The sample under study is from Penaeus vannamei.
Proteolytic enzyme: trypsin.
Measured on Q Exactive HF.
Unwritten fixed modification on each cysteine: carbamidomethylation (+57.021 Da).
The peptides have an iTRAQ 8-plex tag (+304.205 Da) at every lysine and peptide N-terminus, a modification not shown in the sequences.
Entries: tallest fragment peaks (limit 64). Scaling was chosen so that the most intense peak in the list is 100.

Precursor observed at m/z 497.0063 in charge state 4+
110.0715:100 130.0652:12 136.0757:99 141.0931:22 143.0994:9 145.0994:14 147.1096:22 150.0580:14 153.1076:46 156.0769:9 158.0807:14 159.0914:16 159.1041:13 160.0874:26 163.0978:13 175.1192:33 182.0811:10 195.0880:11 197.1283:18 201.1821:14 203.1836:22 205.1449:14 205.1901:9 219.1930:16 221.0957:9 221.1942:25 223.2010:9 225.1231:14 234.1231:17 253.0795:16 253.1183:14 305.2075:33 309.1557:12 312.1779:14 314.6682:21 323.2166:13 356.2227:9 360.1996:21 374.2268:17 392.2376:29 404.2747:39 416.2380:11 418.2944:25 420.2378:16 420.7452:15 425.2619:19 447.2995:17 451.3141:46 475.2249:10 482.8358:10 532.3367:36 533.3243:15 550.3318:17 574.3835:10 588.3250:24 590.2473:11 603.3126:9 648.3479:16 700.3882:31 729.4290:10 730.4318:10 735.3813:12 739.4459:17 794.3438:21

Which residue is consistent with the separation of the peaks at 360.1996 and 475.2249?
For a gap of 115.0253, the match is aspartate (D), with residue mass 115.0269.

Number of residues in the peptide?
It contains 15 residues.

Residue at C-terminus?
R = arginine.

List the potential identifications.
VIGHEITHGFDDQGR
How sure: confident, 99%

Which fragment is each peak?
y1	175.12
y3	360.20
y4	475.22
y5	590.25
y7	794.34
b1	404.27
b3	574.38
b4 2+	356.22
b5 2+	420.75
Imm-H	110.07

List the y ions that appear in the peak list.
y1, y3, y4, y5 and y7.

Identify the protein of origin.
Endothelin-converting enzyme 1 (C7M84_021305, A0A3R7LPK0), residues 632 to 646.

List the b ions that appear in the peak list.
b1, b3, b4 and b5.

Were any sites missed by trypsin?
No site was missed.